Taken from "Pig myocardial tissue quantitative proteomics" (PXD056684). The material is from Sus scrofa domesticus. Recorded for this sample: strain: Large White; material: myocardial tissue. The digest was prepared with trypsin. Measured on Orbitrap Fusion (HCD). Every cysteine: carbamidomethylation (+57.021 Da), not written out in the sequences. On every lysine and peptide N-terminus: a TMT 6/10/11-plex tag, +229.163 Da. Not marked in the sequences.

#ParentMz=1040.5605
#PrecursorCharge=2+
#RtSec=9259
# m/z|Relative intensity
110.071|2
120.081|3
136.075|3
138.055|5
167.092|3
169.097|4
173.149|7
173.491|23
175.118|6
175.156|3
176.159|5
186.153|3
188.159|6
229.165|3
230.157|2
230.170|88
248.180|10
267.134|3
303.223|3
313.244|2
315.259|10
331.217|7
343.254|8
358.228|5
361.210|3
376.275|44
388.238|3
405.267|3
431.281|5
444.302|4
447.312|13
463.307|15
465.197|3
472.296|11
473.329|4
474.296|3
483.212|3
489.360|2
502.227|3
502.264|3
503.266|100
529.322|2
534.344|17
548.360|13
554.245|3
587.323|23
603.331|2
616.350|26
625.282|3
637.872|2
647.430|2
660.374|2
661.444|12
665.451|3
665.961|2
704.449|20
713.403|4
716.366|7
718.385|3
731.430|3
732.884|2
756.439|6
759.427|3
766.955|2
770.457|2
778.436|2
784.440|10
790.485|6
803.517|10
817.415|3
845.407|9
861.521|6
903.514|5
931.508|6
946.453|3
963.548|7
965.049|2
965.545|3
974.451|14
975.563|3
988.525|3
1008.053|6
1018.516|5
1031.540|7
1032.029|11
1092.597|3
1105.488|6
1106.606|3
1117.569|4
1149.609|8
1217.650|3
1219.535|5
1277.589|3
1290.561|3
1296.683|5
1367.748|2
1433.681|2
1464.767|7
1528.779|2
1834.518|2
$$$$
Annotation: {"y1 +K": 376.275, "y2 +S": 463.307, "y3 +A": 534.344, "y4 +I": 647.430, "y5 +G": 704.449, "y6 +V": 803.517, "y7 +C": 963.548, "y8 +E": 1092.597, "y9 +G": 1149.609, "y10 +F": 1296.683, "y12 +PA": 1464.767, "y12^2+": 732.884, "b1 +T": 331.217, "b2 +G": 388.238, "b3 +D": 503.266, "b4 +L": 616.350, "b5 +P": 713.403, "b6 +A": 784.440, "b7 +F": 931.508, "b8 +G": 988.525, "b9 +E": 1117.569, "b12 +CVG": 1433.681, "a1": 303.223, "a6": 756.439, "a7": 903.514, "int PA": 169.097, "int PAFGE": 502.227, "imm. F": 120.081, "cleaved tag": 230.170}
Putative peptide: TGDLPAFGECVGIASK
Confidence: 99%
Alternative assignments: n/a
Formula: C86[13C]8H152N20[15N]2O28S | Calculated mass: 2079.1076 Da | Error: -0.6 ppm | Cleavages seen: 15 of 15 | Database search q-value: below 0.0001 | Observed mass: 2079.106 Da
Further peaks fit a co-eluting peptide: LEDEEEMNAELTAK, 2+, precursor 1040.52. Ions: y2 447.312, b2 472.296, y3 548.360, b3 587.323, y4 661.444, b4 716.366, y5 790.485, b5 845.407, y6 861.521, b6 974.451, y7 975.563, b7 1105.488, y8 1106.606, b8 1219.535